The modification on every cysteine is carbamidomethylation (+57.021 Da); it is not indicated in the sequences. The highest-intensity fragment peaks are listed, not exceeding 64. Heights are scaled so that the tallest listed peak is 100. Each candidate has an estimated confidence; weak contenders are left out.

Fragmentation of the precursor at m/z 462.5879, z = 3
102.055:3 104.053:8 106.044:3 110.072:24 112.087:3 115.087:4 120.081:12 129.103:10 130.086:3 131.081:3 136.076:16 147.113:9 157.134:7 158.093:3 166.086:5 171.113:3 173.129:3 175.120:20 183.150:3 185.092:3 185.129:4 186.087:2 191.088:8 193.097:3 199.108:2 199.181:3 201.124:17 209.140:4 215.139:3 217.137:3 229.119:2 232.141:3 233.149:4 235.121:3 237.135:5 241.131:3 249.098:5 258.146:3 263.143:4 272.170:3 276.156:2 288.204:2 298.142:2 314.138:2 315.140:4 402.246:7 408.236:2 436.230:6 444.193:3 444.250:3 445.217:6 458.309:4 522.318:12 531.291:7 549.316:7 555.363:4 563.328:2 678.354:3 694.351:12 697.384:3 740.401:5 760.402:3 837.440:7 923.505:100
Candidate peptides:
1. HVGAALPSMPHIR - very high
Mods: none
Elemental formula: C61H100N20O15S
Calculated monoisotopic mass: 1384.7398 Da
Share of listed intensity explained: 25%
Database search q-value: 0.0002
Source protein: 3-phosphoshikimate 1-carboxyvinyltransferase (aroA1, A0ABY3Z0P3)
Location: 209-221
Protein's organism: Streptomyces rimosus
Residues whose order the peaks leave open: H1-V2, G3-A5, S8-M9, P10-H11
Assigned peaks: {"immonium M": 104.053, "immonium H": 110.072, "immonium R-NH3": 112.087, "y(1)-NH3": 158.093, "y(1)": 175.120, "a(2)": 209.140, "b(2)": 237.135, "y(2)": 288.204, "y(3)-NH3": 408.236, "b(5)": 436.230, "y(4)": 522.318, "b(6)": 549.316, "y(6)": 740.401, "y(7)": 837.440}

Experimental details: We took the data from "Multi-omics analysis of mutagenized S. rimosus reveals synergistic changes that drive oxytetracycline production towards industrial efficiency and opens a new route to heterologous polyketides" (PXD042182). The sample was prepared from Streptomyces rimosus subsp. rimosus. Experimental condition: material: cells. The protein sample was treated with trypsin for digestion. Recorded on Q Exactive HF. These are deconvoluted peaks, so an ion of higher charge, the precursor included, can appear at its 1+ m/z.